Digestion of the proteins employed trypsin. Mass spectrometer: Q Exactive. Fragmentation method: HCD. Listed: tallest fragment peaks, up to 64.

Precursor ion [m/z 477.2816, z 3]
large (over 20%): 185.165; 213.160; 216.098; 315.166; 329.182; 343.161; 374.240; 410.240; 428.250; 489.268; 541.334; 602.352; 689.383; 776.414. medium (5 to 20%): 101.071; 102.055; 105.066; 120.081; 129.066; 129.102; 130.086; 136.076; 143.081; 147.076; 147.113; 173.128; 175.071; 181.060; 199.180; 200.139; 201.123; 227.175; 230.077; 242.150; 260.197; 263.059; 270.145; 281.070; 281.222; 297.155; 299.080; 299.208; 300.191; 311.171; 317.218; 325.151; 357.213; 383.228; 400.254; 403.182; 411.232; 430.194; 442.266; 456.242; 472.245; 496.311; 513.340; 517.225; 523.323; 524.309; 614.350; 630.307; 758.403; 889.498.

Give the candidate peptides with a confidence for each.
IVSQLISSLDNLK
Estimated probability: 99%

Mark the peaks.
101.071: imm(Q) | 129.102: y_1-H2O | 130.086: y_1-NH3 | 147.076: int(SS-CO) | 147.113: y_1 | 173.128: int(IS-CO) | 175.071: int(SS) | 185.165: a_2 | 199.180: int(LI-CO) | 201.123: int(IS) | 213.160: b_2 | 216.098: int(SQ) | 227.175: int(LI) | 230.077: int(DN) | 242.150: int(QL) | 260.197: y_2 | 297.155: int(VSQ-H2O) | 300.191: b_3 | 311.171: int(SQL-H2O) | 315.166: int(VSQ) | 329.182: int(SQL) | 343.161: int(LDN) | 357.213: y_3-NH3 | 374.240: y_3 | 400.254: a_4 | 403.182: int(SSLD) | 410.240: b_4-H2O | 428.250: b_4 | 430.194: int(SLDN) | 442.266: int(SQLI) | 456.242: int(LDNL) | 472.245: y_4-NH3 | 489.268: y_4 | 513.340: a_5 | 523.323: b_5-H2O | 524.309: b_5-NH3 | 541.334: b_5 | 602.352: y_5 | 689.383: y_6 | 758.403: y_7-H2O | 776.414: y_7 | 889.498: y_8

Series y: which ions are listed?
y1, y2, y3, y4, y5, y6, y7 and y8.

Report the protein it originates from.
Smallminded, isoform A (smid, Q9VS62), residues 370 to 382.

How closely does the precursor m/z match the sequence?
Compared with the calculated m/z (477.2802), the error amounts to +2.9 ppm.

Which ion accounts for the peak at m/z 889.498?
m/z 889.498 represents y_8, namely the last 8 residues (ISSLDNLK), charge 1+.